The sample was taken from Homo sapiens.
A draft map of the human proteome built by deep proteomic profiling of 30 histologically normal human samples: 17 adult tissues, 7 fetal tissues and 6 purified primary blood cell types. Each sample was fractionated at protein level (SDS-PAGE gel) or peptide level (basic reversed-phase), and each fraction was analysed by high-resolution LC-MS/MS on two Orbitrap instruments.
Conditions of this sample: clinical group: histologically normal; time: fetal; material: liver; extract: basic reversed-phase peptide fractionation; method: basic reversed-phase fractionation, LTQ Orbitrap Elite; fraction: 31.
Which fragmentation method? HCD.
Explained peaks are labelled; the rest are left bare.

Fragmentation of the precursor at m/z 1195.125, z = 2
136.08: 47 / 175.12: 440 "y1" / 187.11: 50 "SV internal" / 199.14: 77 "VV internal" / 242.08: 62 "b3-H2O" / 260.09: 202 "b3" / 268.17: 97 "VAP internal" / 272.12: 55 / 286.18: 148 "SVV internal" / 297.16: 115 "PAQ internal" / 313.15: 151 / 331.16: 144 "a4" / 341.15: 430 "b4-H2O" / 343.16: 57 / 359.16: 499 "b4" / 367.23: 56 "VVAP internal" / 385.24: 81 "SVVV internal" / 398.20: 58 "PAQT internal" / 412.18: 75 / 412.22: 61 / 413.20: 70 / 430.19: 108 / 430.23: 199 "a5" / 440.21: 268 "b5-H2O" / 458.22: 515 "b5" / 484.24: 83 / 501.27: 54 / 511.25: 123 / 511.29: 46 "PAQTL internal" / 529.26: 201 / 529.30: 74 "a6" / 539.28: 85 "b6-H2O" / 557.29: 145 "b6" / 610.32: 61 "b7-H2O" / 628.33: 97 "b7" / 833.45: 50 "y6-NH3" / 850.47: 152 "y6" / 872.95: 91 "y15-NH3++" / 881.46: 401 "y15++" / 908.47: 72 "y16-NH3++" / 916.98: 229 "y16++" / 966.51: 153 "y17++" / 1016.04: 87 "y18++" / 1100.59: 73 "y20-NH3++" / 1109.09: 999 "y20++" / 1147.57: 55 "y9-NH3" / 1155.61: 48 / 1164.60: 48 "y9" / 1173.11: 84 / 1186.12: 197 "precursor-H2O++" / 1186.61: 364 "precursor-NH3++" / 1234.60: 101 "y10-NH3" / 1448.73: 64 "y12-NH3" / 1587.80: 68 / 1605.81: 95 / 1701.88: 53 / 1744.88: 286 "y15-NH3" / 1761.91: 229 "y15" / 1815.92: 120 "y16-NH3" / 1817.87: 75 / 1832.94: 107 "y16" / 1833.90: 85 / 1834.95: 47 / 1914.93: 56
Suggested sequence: GDSVVVAPAQTLSNAEFQMLRR, 0.90
PTMs: none; Matched intensity: 82%; Cleavages seen: 9 of 21; Taxon: Homo sapiens